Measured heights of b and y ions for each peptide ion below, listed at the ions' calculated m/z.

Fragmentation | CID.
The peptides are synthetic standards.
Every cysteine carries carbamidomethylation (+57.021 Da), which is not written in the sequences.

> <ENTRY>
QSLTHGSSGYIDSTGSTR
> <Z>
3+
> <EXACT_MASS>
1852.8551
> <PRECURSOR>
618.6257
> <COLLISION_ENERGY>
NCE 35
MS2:
> 175.119=8 y1
> 182.103=1 y3^2+
> 216.098=6 b2
> 261.138=4 y5^2+
> 276.167=37 y2
> 284.148=36 b5^2+
> 304.654=25 y6^2+
> 329.182=5 b3
> 356.175=3 b7^2+
> 362.167=31 y7^2+
> 363.199=118 y3
> 418.709=20 y8^2+
> 420.220=912 y4
> 430.230=7 b4
> 509.733=4 b10^2+
> 521.268=664 y5
> 528.751=13 y10^2+
> 566.275=104 b11^2+
> 567.289=999 b5
> 572.267=160 y11^2+
> 608.300=794 y6
> 623.789=51 b12^2+
> 624.310=47 b6
> 644.294=31 y13^2+
> 667.305=484 b13^2+
> 711.342=2 b7
> 712.824=54 y14^2+
> 717.828=335 b14^2+
> 723.327=294 y7
> 746.339=40 b15^2+
> 763.348=27 y15^2+
> 789.855=68 b16^2+
> 798.374=8 b8
> 819.890=72 y16^2+
> 836.411=57 y8
> 840.379=41 b17^2+
> 863.406=149 y17^2+
> 999.474=1 y9
> 1018.459=6 b10
> 1056.496=4 y10
> 1131.543=1 b11
> 1246.570=25 b12
> 1333.602=1 b13

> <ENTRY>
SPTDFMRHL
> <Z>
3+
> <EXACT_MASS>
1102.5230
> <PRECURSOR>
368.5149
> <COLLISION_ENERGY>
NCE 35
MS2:
> 132.102=38 y1
> 135.084=1 y2^2+
> 185.092=166 b2
> 213.135=26 y3^2+
> 269.161=16 y2
> 278.655=6 y4^2+
> 286.140=10 b3
> 352.189=643 y5^2+
> 401.167=73 b4
> 409.703=80 y6^2+
> 418.192=10 b7^2+
> 425.262=35 y3
> 460.226=999 y7^2+
> 508.753=531 y8^2+
> 548.235=7 b5
> 556.302=21 y4
> 679.276=1 b6
> 703.371=18 y5
> 818.398=7 y6
> 835.377=4 b7
> 919.445=1 y7

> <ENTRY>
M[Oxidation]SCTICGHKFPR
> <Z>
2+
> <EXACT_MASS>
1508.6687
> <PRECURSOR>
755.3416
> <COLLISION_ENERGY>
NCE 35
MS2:
> 235.075=42 b2
> 272.172=289 y2
> 395.105=90 b3
> 419.240=637 y3
> 451.227=160 y7^2+
> 482.178=140 b8^2+
> 496.153=360 b4
> 546.225=56 b9^2+
> 547.335=457 y4
> 558.293=100 y9^2+
> 609.237=999 b5
> 619.759=213 b10^2+
> 638.308=657 y10^2+
> 681.824=438 y11^2+
> 684.394=240 y5
> 741.415=714 y6
> 769.268=79 b6
> 826.289=21 b7
> 901.446=959 y7
> 963.348=198 b8
> 1014.530=226 y8
> 1091.443=432 b9
> 1115.578=271 y9
> 1238.511=368 b10
> 1275.609=112 y10
> 1335.564=60 b11
> 1362.641=135 y11

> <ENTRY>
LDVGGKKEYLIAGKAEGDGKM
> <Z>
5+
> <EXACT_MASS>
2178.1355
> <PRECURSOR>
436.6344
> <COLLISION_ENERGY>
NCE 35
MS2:
> 150.058=7 y1
> 168.091=1 y3^2+
> 225.604=1 y4^2+
> 229.118=61 b2
> 254.115=1 y5^2+
> 276.492=1 b8^3+
> 278.153=3 y2
> 279.137=1 y8^3+
> 285.666=1 b6^2+
> 298.145=1 y9^3+
> 318.637=1 y6^2+
> 321.824=63 y10^3+
> 328.187=17 b3
> 330.847=2 b9^3+
> 335.175=26 y3
> 349.713=2 b7^2+
> 354.155=5 y7^2+
> 359.518=254 y11^3+
> 368.541=115 b10^3+
> 385.208=6 b4
> 397.213=461 y12^3+
> 406.236=108 b11^3+
> 414.235=12 b8^2+
> 418.203=49 y8^2+
> 446.713=113 y9^2+
> 450.202=1 y4
> 482.232=999 y10^2+
> 491.621=5 b14^3+
> 494.582=17 y14^3+
> 495.766=16 b9^2+
> 507.223=20 y5
> 515.300=4 b15^3+
> 538.774=262 y11^2+
> 552.308=130 b10^2+
> 558.314=13 b16^3+
> 570.325=6 b6
> 577.321=4 b17^3+
> 579.978=4 y16^3+
> 595.316=12 y12^2+
> 608.850=39 b11^2+
> 615.663=13 b18^3+
> 617.993=37 y18^3+
> 634.670=5 b19^3+
> 636.266=7 y6
> 644.369=3 b12^2+
> 651.015=1 y19^3+
> 672.880=3 b13^2+
> 676.848=2 y13^2+
> 677.369=124 b20^3+
> 689.358=1 y20^3+
> 698.420=1 b7
> 707.303=17 y7
> 736.927=2 b14^2+
> 741.369=1 y14^2+
> 772.446=1 b15^2+
> 805.416=1 y15^2+
> 827.462=2 b8
> 892.419=1 y9
> 963.456=1 y10
> 990.525=4 b9
> 1103.609=1 b10

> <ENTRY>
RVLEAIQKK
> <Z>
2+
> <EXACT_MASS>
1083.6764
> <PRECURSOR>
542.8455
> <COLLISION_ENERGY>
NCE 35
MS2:
> 256.177=14 b2
> 275.208=134 y2
> 285.174=10 b5^2+
> 294.197=3 y5^2+
> 341.716=18 b6^2+
> 369.261=47 b3
> 403.266=61 y3
> 415.261=9 y7^2+
> 464.795=20 y8^2+
> 498.303=268 b4
> 516.350=103 y4
> 569.341=265 b5
> 587.388=131 y5
> 682.425=627 b6
> 716.430=22 y6
> 810.483=999 b7
> 829.514=23 y7
> 928.583=34 y8
> 938.578=566 b8

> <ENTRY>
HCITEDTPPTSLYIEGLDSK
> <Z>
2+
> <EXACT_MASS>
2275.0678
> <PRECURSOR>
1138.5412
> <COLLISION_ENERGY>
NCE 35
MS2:
> 349.172=21 y3
> 411.181=37 b3
> 462.256=8 y4
> 512.229=22 b4
> 519.277=121 y5
> 576.753=8 b10^2+
> 613.319=8 y11^2+
> 620.269=7 b11^2+
> 641.271=74 b5
> 648.320=98 y6
> 661.846=6 y12^2+
> 710.372=22 y13^2+
> 756.298=385 b6
> 758.343=41 b13^2+
> 761.404=120 y7
> 818.409=2 y15^2+
> 857.346=402 b7
> 879.406=12 b15^2+
> 882.931=5 y16^2+
> 907.917=13 b16^2+
> 924.467=167 y8
> 933.454=8 y17^2+
> 954.399=37 b8
> 964.459=9 b17^2+
> 989.996=6 y18^2+
> 1021.972=4 b18^2+
> 1037.551=69 y9
> 1051.451=18 b9
> 1065.488=17 b19^2+
> 1070.012=21 y19^2+
> 1124.583=64 y10
> 1152.499=19 b10
> 1225.631=26 y11
> 1239.531=42 b11
> 1322.684=104 y12
> 1352.615=129 b12
> 1419.737=999 y13
> 1515.678=110 b13
> 1520.784=457 y14
> 1628.762=110 b14
> 1635.811=125 y15
> 1757.805=92 b15
> 1764.854=54 y16
> 1814.827=16 b16
> 1865.901=109 y17
> 1927.911=40 b17
> 1978.986=78 y18

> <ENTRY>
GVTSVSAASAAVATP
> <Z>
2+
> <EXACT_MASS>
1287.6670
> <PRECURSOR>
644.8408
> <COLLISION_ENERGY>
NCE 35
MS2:
> 217.118=139 y2
> 258.145=22 b3
> 288.155=63 y3
> 345.177=21 b4
> 387.224=80 y4
> 444.245=377 b5
> 458.261=94 y5
> 529.298=110 y6
> 531.277=123 b6
> 602.314=222 b7
> 616.330=469 y7
> 673.352=367 b8
> 687.367=195 y8
> 758.404=90 y9
> 760.384=218 b9
> 831.421=152 b10
> 845.436=542 y10
> 902.458=251 b11
> 944.505=23 y11
> 1001.526=269 b12
> 1031.537=24 y12
> 1072.563=440 b13
> 1132.584=7 y13
> 1173.611=999 b14

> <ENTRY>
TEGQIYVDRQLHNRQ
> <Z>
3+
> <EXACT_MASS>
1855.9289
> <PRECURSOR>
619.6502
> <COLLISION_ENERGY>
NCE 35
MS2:
> 209.114=1 y3^2+
> 231.098=48 b2
> 277.643=7 y4^2+
> 288.119=8 b3
> 303.178=1 y2
> 334.185=3 y5^2+
> 398.215=8 y6^2+
> 416.178=25 b4
> 417.220=15 y3
> 476.265=106 y7^2+
> 529.262=24 b5
> 531.764=7 b9^2+
> 533.779=47 y8^2+
> 554.279=31 y4
> 583.313=34 y9^2+
> 595.794=5 b10^2+
> 652.336=4 b11^2+
> 664.845=341 y10^2+
> 667.363=10 y5
> 692.325=4 b6
> 721.387=282 y11^2+
> 777.887=9 b13^2+
> 785.416=78 y12^2+
> 791.393=7 b7
> 795.422=3 y6
> 813.927=999 y13^2+
> 855.937=6 b14^2+
> 878.448=51 y14^2+
> 906.420=10 b8
> 951.523=2 y7
> 1062.521=1 b9
> 1190.580=1 b10
> 1303.664=2 b11

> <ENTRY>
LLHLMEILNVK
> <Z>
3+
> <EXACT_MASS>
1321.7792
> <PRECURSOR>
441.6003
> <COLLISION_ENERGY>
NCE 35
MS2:
> 147.113=22 y1
> 180.616=1 y3^2+
> 227.175=38 b2
> 237.158=71 y4^2+
> 239.163=16 b4^2+
> 246.181=68 y2
> 293.700=220 y5^2+
> 304.683=55 b5^2+
> 358.221=23 y6^2+
> 360.224=264 y3
> 364.234=63 b3
> 369.204=275 b6^2+
> 423.741=112 y7^2+
> 425.746=303 b7^2+
> 473.308=999 y4
> 477.318=48 b4
> 480.283=12 y8^2+
> 482.288=52 b8^2+
> 548.813=153 y9^2+
> 586.392=487 y5
> 605.355=237 y10^2+
> 608.359=121 b5
> 715.435=221 y6
> 737.401=441 b6
> 846.475=7 y7
> 850.486=98 b7
> 959.559=9 y8
> 963.570=3 b8
> 1077.613=4 b9

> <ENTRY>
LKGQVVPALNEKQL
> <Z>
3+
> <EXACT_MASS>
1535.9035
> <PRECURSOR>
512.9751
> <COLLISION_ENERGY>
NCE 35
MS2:
> 194.631=1 y3^2+
> 214.137=2 b4^2+
> 242.186=34 b2
> 259.153=2 y4^2+
> 260.160=22 y2
> 263.671=8 b5^2+
> 299.208=179 b3
> 313.205=219 b6^2+
> 316.174=56 y5^2+
> 361.732=32 b7^2+
> 372.716=71 y6^2+
> 388.255=61 y3
> 397.250=72 b8^2+
> 408.235=1 y7^2+
> 427.266=14 b4
> 453.792=246 b9^2+
> 456.761=873 y8^2+
> 506.295=32 y9^2+
> 517.298=9 y4
> 526.335=133 b5
> 555.830=6 y10^2+
> 575.335=92 b11^2+
> 619.859=2 y11^2+
> 625.403=451 b6
> 631.341=293 y5
> 639.382=105 b12^2+
> 648.370=28 y12^2+
> 703.412=999 b13^2+
> 712.417=17 y13^2+
> 722.456=2 b7
> 744.425=38 y6
> 793.493=92 b8
> 815.462=15 y7
> 906.577=35 b9
> 912.515=214 y8
> 1011.583=1 y9
> 1020.620=1 b10
> 1110.652=1 y10
> 1149.663=3 b11
> 1277.758=1 b12

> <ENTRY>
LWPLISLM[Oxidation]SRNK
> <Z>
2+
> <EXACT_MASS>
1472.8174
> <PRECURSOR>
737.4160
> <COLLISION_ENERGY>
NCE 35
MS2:
> 261.156=10 y2
> 300.171=42 b2
> 382.708=3 y6^2+
> 397.223=13 b3
> 417.257=9 y3
> 426.224=3 y7^2+
> 482.766=18 y8^2+
> 504.289=27 y4
> 510.307=26 b4
> 539.308=11 y9^2+
> 587.834=999 y10^2+
> 607.342=12 b10^2+
> 623.392=41 b5
> 651.324=35 y5
> 664.363=14 b11^2+
> 680.874=44 y11^2+
> 710.424=32 b6
> 764.408=26 y6
> 823.508=9 b7
> 851.440=119 y7
> 964.524=49 y8
> 970.543=8 b8
> 1057.575=7 b9
> 1077.609=15 y9
> 1174.661=128 y10
> 1213.676=24 b10
> 1327.719=21 b11

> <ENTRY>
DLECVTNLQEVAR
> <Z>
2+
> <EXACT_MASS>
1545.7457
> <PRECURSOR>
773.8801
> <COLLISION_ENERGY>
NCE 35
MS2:
> 229.118=10 b2
> 246.156=57 y2
> 345.224=62 y3
> 358.161=47 b3
> 358.208=47 y6^2+
> 415.230=9 y7^2+
> 465.754=9 y8^2+
> 474.267=165 y4
> 515.288=10 y9^2+
> 518.192=89 b4
> 595.303=165 y10^2+
> 602.326=183 y5
> 617.260=333 b5
> 659.825=342 y11^2+
> 715.410=147 y6
> 716.367=116 y12^2+
> 718.308=157 b6
> 829.453=256 y7
> 832.351=49 b7
> 930.500=999 y8
> 945.435=110 b8
> 1029.569=132 y9
> 1073.493=83 b9
> 1189.599=132 y10
> 1202.536=60 b10
> 1301.604=79 b11
> 1318.642=16 y11
> 1372.641=57 b12

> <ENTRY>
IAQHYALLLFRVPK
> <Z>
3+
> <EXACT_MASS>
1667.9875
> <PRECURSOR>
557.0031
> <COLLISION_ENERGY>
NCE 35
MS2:
> 185.128=65 b2
> 244.166=99 y2
> 307.158=5 b5^2+
> 313.187=51 b3
> 323.705=39 y5^2+
> 342.677=57 b6^2+
> 343.234=21 y3
> 380.247=129 y6^2+
> 399.219=49 b7^2+
> 436.789=130 y7^2+
> 450.246=8 b4
> 455.761=97 b8^2+
> 493.331=60 y8^2+
> 499.335=91 y4
> 512.303=139 b9^2+
> 610.382=323 y10^2+
> 613.309=33 b5
> 646.404=442 y5
> 663.888=255 b11^2+
> 678.911=979 y11^2+
> 684.346=106 b6
> 713.422=538 b12^2+
> 742.940=999 y12^2+
> 759.488=333 y6
> 761.948=48 b13^2+
> 778.459=904 y13^2+
> 797.430=296 b7
> 872.572=56 y7
> 910.515=277 b8
> 985.656=22 y8
> 1023.599=23 b9
> 1056.693=12 y9
> 1170.667=3 b10
> 1219.756=10 y10

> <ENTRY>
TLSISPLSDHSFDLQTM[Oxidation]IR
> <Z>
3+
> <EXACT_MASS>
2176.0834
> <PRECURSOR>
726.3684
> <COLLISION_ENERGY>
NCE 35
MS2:
> 215.139=22 b2
> 218.123=1 y3^2+
> 288.203=5 y2
> 302.171=13 b3
> 332.676=1 y5^2+
> 389.218=2 y6^2+
> 415.255=5 b4
> 435.238=5 y3
> 446.731=1 y7^2+
> 502.287=11 b5
> 520.266=2 y8^2+
> 526.275=2 b10^2+
> 536.286=16 y4
> 563.782=3 y9^2+
> 599.340=2 b6
> 632.311=9 y10^2+
> 643.325=9 b12^2+
> 664.345=14 y5
> 689.825=6 y11^2+
> 700.838=11 b13^2+
> 712.424=4 b7
> 733.341=3 y12^2+
> 757.380=3 b14^2+
> 777.429=15 y6
> 789.883=4 y13^2+
> 799.456=1 b8
> 821.410=7 b15^2+
> 838.409=197 y14^2+
> 871.933=4 b16^2+
> 881.925=343 y15^2+
> 892.456=9 y7
> 914.483=2 b9
> 938.467=125 y16^2+
> 945.451=2 b17^2+
> 981.983=999 y17^2+
> 1001.993=2 b18^2+
> 1039.524=9 y8
> 1051.542=1 b10
> 1126.556=3 y9
> 1138.574=1 b11
> 1263.615=3 y10
> 1285.642=1 b12
> 1378.642=1 y11
> 1400.669=1 b13
> 1465.674=1 y12
> 1513.753=1 b14
> 1675.811=1 y14